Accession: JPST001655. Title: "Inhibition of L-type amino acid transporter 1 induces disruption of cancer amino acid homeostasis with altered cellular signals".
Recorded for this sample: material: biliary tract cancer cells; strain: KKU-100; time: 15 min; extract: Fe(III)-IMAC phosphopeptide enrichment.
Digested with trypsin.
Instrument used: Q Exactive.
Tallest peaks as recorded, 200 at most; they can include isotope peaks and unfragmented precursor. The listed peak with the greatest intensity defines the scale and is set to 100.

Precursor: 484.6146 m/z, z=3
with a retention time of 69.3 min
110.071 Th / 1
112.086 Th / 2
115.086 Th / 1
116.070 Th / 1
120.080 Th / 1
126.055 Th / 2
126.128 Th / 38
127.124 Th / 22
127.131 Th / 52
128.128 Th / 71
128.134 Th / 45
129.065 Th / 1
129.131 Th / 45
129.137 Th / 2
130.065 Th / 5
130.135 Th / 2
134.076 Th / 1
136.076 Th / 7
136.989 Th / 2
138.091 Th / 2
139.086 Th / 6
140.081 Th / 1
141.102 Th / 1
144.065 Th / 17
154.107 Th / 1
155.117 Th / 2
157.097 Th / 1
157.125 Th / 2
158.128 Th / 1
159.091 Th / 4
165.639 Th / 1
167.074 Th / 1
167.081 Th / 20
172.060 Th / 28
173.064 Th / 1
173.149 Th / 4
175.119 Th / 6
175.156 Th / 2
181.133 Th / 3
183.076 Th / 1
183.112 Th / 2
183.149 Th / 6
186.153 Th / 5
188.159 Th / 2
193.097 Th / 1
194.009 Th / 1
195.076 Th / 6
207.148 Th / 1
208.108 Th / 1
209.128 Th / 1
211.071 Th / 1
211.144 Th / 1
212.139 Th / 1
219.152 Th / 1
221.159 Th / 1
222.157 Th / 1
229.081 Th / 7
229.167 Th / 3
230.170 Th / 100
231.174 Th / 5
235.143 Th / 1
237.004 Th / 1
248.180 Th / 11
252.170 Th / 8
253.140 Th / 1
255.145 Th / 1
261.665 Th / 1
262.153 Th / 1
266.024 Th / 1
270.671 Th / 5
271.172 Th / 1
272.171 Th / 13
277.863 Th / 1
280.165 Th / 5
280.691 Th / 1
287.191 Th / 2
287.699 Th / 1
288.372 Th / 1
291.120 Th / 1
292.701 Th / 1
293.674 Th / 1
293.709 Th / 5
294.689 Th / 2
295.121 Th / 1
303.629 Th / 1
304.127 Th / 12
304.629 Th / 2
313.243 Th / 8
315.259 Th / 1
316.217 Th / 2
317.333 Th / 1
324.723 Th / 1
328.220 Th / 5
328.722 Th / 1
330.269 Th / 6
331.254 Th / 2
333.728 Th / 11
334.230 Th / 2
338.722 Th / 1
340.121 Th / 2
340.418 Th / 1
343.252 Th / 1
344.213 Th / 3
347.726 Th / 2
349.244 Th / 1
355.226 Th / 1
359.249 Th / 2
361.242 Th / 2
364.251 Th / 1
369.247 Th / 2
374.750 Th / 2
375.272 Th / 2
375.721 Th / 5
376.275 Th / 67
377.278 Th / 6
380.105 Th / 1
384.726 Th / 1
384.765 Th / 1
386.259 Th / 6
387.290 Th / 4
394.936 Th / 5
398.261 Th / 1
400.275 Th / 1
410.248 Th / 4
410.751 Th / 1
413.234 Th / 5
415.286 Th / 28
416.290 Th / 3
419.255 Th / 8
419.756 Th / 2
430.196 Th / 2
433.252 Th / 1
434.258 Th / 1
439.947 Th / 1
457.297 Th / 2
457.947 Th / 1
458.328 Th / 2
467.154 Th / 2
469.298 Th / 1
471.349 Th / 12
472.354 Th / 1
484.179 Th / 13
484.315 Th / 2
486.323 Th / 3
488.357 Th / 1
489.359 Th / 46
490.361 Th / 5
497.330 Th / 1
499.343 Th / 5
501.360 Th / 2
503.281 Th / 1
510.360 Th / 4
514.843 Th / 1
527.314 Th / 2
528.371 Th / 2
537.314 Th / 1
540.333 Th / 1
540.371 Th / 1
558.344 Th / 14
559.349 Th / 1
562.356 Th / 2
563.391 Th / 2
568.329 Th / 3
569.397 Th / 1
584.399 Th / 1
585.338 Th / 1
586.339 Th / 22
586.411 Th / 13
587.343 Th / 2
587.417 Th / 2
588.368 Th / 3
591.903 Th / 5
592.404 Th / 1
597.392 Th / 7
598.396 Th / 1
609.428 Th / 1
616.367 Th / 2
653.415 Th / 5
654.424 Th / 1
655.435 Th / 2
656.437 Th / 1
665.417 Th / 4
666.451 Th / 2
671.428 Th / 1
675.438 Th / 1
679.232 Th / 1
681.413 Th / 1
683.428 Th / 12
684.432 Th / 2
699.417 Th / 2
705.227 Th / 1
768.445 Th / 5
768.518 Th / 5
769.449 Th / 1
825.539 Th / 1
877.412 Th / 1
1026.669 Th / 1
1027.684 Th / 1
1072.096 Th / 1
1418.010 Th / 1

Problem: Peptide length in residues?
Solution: It contains 8 residues.

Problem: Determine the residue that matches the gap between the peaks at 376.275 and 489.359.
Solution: Spacing 113.084 -> leucine or isoleucine (L/I), residue mass 113.084.

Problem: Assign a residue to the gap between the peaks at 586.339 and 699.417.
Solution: gap=113.078; residue=leucine or isoleucine (L/I); residue mass=113.084

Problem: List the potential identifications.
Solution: {"[TMT6plex]-NELLS[Phospho]PLK[TMT6plex]": 0.99}

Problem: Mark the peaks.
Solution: 126.128 (reporter ion), 127.124 (reporter ion), 127.131 (reporter ion), 128.128 (reporter ion), 128.134 (reporter ion), 129.131 (reporter ion), 129.137 (reporter ion), 130.135 (reporter ion), 230.170 (whole tag), 231.174 (whole tag+i), 293.709 (y3(2+)), 316.217 (a1), 328.220 (y4-98(2+)), 328.722 (y4-98(2+)+i), 344.213 (b1), 359.249 (y1-17), 376.275 (y1), 377.278 (y1+i), 384.765 (y5-98(2+)), 471.349 (y2-18), 472.354 (y2-18+i), 489.359 (y2), 490.361 (y2+i), 558.344 (a3), 559.349 (a3+i), 568.329 (b3-18), 586.339 (b3), 586.411 (y3), 587.343 (b3+i), 587.417 (y3+i), 655.435 (y4-98), 656.437 (y4-98+i), 671.428 (a4), 681.413 (b4-18), 699.417 (b4), 768.445 (b5-98), 768.518 (y5-98), 769.449 (b5-98+i)

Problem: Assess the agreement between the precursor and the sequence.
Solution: m/z calculated: 484.6140. Resulting error: +1.2 ppm.